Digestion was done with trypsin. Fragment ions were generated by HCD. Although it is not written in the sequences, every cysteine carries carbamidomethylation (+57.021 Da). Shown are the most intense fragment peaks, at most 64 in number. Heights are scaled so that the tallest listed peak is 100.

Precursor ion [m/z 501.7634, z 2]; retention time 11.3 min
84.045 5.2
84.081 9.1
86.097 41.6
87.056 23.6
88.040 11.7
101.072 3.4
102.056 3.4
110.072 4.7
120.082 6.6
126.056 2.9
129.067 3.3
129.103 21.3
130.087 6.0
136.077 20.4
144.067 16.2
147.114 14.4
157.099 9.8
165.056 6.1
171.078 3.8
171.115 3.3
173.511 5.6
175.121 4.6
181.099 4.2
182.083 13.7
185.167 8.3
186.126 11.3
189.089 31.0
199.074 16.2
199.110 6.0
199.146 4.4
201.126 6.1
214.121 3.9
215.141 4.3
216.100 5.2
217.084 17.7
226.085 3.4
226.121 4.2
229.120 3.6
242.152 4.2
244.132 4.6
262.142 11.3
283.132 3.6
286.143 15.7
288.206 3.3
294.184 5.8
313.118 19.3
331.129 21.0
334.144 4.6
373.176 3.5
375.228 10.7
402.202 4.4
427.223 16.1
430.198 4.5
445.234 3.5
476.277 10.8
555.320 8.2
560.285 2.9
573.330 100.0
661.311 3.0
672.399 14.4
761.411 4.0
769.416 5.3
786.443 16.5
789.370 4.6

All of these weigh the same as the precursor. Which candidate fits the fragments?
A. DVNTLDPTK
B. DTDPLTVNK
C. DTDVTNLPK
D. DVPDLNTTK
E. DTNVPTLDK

E, DTNVPTLDK. Matches among the b and y ions: 3 for A, 3 for B, 3 for C, 1 for D and 10 for E.

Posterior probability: 99%
Fragment assignments: {"84.081": "imm. K-NH3", "86.097": "imm. L/I", "87.056": "imm. N", "88.040": "a1", "129.103": "y1-H2O", "130.087": "y1-NH3", "147.114": "y1", "171.115": "internal PT-CO", "181.099": "internal PT-H2O", "186.126": "internal NV-CO", "189.089": "a2", "199.074": "b2-H2O", "199.110": "internal PT", "201.126": "internal LD-CO", "214.121": "internal NV", "215.141": "internal TL", "216.100": "internal TN", "217.084": "b2", "229.120": "internal LD", "244.132": "y2-H2O", "262.142": "y2", "313.118": "b3-H2O", "331.129": "b3", "375.228": "y3", "402.202": "a4", "427.223": "internal PTLD", "430.198": "b4", "476.277": "y4", "555.320": "y5-H2O", "573.330": "y5", "672.399": "y6", "769.416": "y7-NH3", "786.443": "y7"}